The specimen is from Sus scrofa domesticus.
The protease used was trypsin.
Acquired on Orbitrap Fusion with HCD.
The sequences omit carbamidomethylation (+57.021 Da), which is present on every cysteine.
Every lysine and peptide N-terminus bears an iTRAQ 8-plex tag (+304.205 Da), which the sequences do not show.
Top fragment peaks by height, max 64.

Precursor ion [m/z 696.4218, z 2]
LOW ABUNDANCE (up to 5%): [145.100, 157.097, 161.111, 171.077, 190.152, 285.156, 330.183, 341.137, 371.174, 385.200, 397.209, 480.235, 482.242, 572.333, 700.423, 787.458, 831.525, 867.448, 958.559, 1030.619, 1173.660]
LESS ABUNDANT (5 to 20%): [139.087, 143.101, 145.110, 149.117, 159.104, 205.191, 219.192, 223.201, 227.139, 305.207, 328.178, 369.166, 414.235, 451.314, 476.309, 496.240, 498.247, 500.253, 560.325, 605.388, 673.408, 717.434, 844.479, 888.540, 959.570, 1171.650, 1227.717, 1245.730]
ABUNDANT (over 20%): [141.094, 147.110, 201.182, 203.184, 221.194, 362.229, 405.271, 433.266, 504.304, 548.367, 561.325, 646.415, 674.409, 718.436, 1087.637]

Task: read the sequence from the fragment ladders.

The neutral mass calculated from the precursor m/z 696.4218 and charge 2+ is 1390.829 Da.

y-ion series, C-terminus onward, starting at 19.018 (water plus a proton):
y1 451.314: +432.296 = K(+304.21)
y2 548.367: +97.053 = P
y3 605.388: +57.021 = G
y4 718.436: +113.048 = P(+15.99)
y5 831.525: +113.089 = L/I
y6 888.540: +57.015 = G
y7 959.570: +71.030 = A
y8 1030.619: +71.049 = A
Final y -> MH+: 361.22 = G with the terminal +304.21

b ladder (N-terminus first), start = proton (1.007):
b1 362.229: +361.222 = G with the terminal +304.21
b2 433.266: +71.037 = A
b3 504.304: +71.038 = A
b4 561.325: +57.021 = G
b5 674.409: +113.084 = L/I
b6 787.458: +113.049 = P(+15.99)
b7 844.479: +57.021 = G
Gap from the last b ion to MH+ - H2O: 529.35 = a gap, perhaps K(+304.21) + P

Record: peptide GAAGLP(ox)GPK, matched; mass 1390.839 Da, calculated. These steps cannot tell L from I.

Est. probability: 0.90
Assignments:
451.314 → y1
548.367 → y2
605.388 → y3
718.436 → y4
831.525 → y5
888.540 → y6
959.570 → y7
1030.619 → y8
362.229 → b1
433.266 → b2
504.304 → b3
561.325 → b4
674.409 → b5
787.458 → b6
844.479 → b7
700.423 → y4-H2O
405.271 → a2
476.309 → a3
646.415 → a5
171.077 → int P(ox)G
227.139 → int LP(ox)